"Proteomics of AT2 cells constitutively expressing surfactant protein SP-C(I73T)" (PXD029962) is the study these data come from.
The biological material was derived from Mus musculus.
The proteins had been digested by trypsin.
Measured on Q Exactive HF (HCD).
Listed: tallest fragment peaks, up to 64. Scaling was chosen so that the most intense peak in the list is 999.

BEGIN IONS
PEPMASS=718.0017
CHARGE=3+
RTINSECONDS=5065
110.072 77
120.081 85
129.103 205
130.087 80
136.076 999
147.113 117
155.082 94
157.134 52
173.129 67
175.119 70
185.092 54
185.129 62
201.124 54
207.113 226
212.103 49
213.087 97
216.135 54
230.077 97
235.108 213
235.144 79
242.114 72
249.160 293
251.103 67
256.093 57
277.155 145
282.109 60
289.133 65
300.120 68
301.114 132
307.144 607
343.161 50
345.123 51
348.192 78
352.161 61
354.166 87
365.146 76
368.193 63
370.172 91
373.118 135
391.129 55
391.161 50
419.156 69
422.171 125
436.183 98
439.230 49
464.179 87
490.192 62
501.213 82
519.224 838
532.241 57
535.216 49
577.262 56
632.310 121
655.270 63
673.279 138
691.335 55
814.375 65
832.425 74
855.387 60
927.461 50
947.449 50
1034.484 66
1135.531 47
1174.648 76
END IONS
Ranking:
1. GGDYALAPGSQTSDLSLPDC(+57.02)K: high, 98%
Modified residues: carbamidomethylation on C20
Chemical formula: C90H142N24O35S
Matched intensity: 67%
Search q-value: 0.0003
Measured neutral mass: 2150.983 Da
Residues whose order the peaks leave open: G1-D3, Y4-A5, A7-Q11, L15-S16
Labelled peaks: [(147.113, "y(1)"), (307.144, "y(2)"), (422.171, "y(3)"), (519.224, "y(4)"), (632.310, "y(5)"), (832.425, "y(7)"), (947.449, "y(8)"), (1034.484, "y(9)"), (1135.531, "y(10)"), (230.077, "b(3)"), (464.179, "b(5)"), (577.262, "b(6)"), (129.103, "y(1)-18"), (130.087, "y(1)-17"), (289.133, "y(2)-18"), (501.213, "y(4)-18"), (436.183, "a(5)"), (155.082, "internal PG"), (157.134, "internal AL-28"), (173.129, "internal LS-28"), (185.092, "internal PD-28"), (185.129, "internal AL"), (201.124, "internal LS"), (207.113, "internal YA-28"), (213.087, "internal PD"), (235.108, "internal YA"), (242.114, "internal PGS"), (348.192, "internal YAL"), (370.172, "internal PGSQ"), (373.118, "internal PDC(+57.02)"), (136.076, "Y immonium")]